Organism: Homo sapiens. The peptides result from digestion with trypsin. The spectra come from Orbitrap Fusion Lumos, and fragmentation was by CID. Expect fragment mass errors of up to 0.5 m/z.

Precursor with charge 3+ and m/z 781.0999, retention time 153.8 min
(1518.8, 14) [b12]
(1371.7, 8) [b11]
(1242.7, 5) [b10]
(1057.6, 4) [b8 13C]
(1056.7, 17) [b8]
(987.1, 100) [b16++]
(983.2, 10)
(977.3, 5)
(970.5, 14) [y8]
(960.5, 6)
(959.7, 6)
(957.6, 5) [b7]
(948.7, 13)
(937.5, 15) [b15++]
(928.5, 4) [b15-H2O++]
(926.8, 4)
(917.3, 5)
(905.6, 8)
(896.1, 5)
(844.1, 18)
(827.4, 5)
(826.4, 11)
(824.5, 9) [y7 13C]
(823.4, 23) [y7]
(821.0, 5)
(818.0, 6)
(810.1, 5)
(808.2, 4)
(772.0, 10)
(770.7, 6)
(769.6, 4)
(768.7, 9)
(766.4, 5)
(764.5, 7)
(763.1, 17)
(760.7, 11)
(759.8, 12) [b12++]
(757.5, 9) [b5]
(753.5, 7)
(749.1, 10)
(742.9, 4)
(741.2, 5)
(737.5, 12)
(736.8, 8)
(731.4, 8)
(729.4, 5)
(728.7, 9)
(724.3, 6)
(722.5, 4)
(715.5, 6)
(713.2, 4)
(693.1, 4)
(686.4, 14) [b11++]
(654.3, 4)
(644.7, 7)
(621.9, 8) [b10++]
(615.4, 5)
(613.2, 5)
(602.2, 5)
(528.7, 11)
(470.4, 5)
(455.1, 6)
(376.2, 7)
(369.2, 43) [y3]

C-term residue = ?
It is arginine (R).

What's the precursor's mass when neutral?
Mass (neutral) 2340.278 Da, computed as (m/z − 1.00728) × 3.

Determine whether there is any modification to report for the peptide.
Yes, a TMT 6/10/11-plex tag on the N-terminus.

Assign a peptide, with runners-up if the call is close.
[TMT6plex]-TSLILSLVGEEFPEEVPPR
Confidence: 0.99

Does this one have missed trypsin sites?
No missed cleavages.

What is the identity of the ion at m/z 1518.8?
m/z: 1518.8 | Ion: b12 | Description: the first 12 residues (TSLILSLVGEEF), charge 1+

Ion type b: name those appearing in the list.
b5, b7, b8, b10, b11, b12, b15 and b16.